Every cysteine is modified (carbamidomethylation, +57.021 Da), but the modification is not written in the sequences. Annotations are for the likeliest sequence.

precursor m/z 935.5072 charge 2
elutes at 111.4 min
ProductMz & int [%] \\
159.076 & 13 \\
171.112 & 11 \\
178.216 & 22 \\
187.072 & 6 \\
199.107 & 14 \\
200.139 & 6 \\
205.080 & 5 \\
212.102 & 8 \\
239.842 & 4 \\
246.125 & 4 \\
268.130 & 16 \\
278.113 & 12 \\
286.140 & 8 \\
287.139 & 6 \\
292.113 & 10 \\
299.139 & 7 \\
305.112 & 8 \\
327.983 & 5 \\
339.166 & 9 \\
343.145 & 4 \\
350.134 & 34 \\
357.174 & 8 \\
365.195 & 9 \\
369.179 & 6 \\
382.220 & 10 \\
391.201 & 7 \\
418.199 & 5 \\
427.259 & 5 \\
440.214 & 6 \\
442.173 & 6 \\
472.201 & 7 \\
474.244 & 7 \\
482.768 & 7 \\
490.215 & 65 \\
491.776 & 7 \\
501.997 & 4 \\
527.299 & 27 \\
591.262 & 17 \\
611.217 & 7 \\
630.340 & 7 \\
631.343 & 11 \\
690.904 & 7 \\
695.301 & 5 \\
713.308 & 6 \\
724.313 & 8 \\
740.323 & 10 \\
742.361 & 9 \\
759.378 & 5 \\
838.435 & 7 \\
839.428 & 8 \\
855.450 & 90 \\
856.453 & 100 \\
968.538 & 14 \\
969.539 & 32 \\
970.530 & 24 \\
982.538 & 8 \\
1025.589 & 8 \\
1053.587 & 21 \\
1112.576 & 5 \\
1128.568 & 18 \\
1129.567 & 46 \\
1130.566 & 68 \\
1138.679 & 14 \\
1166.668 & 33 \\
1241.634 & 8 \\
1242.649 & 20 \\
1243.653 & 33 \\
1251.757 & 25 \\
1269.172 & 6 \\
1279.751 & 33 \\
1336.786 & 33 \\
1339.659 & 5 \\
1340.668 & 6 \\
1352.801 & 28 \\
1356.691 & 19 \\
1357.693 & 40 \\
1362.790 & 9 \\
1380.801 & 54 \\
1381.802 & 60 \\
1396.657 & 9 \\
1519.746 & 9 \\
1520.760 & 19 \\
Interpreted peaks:
| m/z | ion |
|---|---|
| 490.215 | y5+ |
| 1381.802 | b13+ isotope |
| 1380.801 | b13+ |
| 1279.751 | b12+ |
| 1166.668 | b11+ |
| 1352.801 | a13+ |
| 527.299 | b10++ |
| 1251.757 | a12+ |
| 1053.587 | b10+ |
| 591.262 | y6+ |
| 268.130 | internal PTS-H2O |
| 1138.679 | a11+ |
| 292.113 | y3+ |
| 1362.790 | b13-H2O+ |
| 357.174 | internal PTSA |
| 286.140 | internal PTS |
| 982.538 | b9+ |
| 1025.589 | a10+ |
| 690.904 | b13++ |
| 482.768 | b9-H2O++ |
| 472.201 | y5-H2O+ |
| 491.776 | b9++ |
| 187.072 | y2-H2O+ |
| 205.080 | y2+ |
First choice: RPLMVLGSQALLTPTSAD (0.90)
Elemental formula: C81H140N22O26S
Calculated monoisotopic mass: 1869.0030 Da
Precursor error: -1.7 ppm
Backbone bonds with an ion: 7 of 17
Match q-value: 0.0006
Protein: 2-hydroxyacyl-CoA lyase 2 (ILVBL, A1L0T0)
Location: 285-302
Organism: Homo sapiens
Termini: one end was not made by the enzyme

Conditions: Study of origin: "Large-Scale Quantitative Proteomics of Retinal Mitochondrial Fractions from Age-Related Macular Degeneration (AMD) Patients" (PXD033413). Material from Homo sapiens was analysed. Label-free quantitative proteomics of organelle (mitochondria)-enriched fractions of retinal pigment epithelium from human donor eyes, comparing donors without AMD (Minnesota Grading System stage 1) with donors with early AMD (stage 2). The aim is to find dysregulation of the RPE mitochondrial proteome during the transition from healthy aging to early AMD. Experimental condition: material: retinal pigment epithelium, organelle-enriched fraction; clinical group: no AMD (Minnesota Grading System stage 1). Proteins were cut into peptides with trypsin. Run on Orbitrap Fusion Lumos.